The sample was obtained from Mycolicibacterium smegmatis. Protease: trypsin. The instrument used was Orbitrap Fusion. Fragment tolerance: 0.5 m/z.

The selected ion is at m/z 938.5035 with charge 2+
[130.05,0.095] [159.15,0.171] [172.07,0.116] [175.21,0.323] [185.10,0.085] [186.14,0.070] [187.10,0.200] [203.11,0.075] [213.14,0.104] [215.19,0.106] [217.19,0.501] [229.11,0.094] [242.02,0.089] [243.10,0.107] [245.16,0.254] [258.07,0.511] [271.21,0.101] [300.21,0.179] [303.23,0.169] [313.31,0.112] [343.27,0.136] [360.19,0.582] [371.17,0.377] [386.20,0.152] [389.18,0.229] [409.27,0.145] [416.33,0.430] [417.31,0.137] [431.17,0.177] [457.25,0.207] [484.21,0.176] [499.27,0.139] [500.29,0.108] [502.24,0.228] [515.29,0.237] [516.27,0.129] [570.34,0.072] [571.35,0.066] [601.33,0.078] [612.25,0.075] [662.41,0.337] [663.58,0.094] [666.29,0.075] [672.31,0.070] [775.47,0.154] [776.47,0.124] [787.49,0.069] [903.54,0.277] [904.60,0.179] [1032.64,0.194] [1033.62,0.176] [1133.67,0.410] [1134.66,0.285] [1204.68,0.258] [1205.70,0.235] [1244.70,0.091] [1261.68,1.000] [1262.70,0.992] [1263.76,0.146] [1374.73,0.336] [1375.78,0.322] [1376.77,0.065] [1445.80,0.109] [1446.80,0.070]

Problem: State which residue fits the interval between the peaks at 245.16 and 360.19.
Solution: Here the gap is 115.03, a match for aspartate (D) with its residue mass of 115.03.

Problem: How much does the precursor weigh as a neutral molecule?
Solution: Using (m/z − 1.00728) × 2, the mass is 1874.992 Da.

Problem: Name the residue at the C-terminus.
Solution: Arginine, R.

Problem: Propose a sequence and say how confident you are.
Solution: MLDAALGATEQLFVLQR (confidence 99%)

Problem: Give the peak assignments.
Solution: [(175.21, "y1"), (217.19, "a2"), (245.16, "b2"), (303.23, "y2"), (360.19, "b3"), (416.33, "y3"), (417.31, "y3 M+1"), (431.17, "b4"), (484.21, "b5-H2O"), (502.24, "b5"), (515.29, "y4"), (662.41, "y5"), (663.58, "y5 M+1"), (672.31, "b7"), (775.47, "y6"), (903.54, "y7"), (904.60, "y7 M+1"), (1032.64, "y8"), (1133.67, "y9"), (1134.66, "y9 M+1"), (1204.68, "y10"), (1205.70, "y10 M+1"), (1244.70, "y11-NH3"), (1261.68, "y11"), (1262.70, "y11 M+1"), (1374.73, "y12"), (1375.78, "y12 M+1"), (1445.80, "y13"), (1446.80, "y13 M+1")]

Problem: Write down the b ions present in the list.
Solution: b2, b3, b4, b5 and b7.

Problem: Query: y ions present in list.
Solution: y1, y2, y3, y4, y5, y6, y7, y8, y9, y10, y11, y12 and y13.

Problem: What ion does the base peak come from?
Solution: m/z 1261.68 corresponds to y11, i.e. the last 11 residues (GATEQLFVLQR), charge 1+.

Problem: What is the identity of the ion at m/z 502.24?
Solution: At m/z 502.24: b5, corresponding to the first 5 residues (MLDAA), charge 1+.